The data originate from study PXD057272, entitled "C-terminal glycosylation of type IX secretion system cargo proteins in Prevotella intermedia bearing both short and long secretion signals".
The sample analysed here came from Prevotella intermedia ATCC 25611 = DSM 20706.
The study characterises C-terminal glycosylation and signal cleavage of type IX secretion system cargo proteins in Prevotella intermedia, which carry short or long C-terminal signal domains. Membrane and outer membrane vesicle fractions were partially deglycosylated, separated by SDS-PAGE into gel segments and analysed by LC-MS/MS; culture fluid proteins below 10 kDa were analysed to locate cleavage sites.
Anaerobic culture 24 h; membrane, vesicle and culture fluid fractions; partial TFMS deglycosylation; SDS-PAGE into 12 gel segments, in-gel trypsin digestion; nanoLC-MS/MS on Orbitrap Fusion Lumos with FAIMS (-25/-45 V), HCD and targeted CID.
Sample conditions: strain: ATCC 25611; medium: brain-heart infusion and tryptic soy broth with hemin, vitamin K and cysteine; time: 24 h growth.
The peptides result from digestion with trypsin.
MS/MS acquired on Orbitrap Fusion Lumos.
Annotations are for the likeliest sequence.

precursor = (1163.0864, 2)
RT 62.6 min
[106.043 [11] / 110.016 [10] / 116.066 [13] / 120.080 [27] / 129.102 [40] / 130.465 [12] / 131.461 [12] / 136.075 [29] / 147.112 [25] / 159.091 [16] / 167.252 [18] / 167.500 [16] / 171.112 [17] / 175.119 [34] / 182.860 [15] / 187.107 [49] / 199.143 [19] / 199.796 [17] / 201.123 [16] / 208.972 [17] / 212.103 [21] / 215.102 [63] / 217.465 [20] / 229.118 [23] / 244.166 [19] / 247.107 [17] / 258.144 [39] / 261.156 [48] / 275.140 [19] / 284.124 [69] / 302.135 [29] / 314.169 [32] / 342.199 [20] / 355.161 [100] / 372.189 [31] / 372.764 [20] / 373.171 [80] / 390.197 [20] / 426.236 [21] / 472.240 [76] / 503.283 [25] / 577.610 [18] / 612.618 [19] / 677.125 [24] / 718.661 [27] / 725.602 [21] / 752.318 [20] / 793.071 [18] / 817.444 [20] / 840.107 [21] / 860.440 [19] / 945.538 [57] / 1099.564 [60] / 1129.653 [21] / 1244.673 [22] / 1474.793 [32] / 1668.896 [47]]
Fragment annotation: 355.16 (b4-18), 373.17 (b4), 472.24 (b5), 284.12 (b3-18), 215.10 (b2), 945.54 (y8), 187.11 (a2), 261.16 (y2), 129.10 (y1-18), 258.14 (int(VSA)), 1474.79 (y13-64), 372.19 (y3-18), 302.14 (b3), 120.08 (immonium F), 503.28 (y4), 147.11 (y1), 229.12 (int(VE)), 1244.67 (y11), 1129.65 (y10), 390.20 (y3), 817.44 (y7), 199.14 (int(VV)), 171.11 (int(AV)), 201.12 (int(SL))
Candidate sequences:
1. DVSAVVESFM(+15.99)DAIKNSLLENK (almost certain, 99%)
Mods: oxidation on M10 | Monoisotopic mass: 2324.1570 Da | Error: +0.5 ppm | Matched intensity: 57% | Protein match: Integration host factor subunit beta (CLI71_08020, A0A2A6EF88) | Position in protein: 20-40 | Species: Prevotella intermedia | Order taken from the database: D1-V2, V6-M10, A12-I13, N15-L17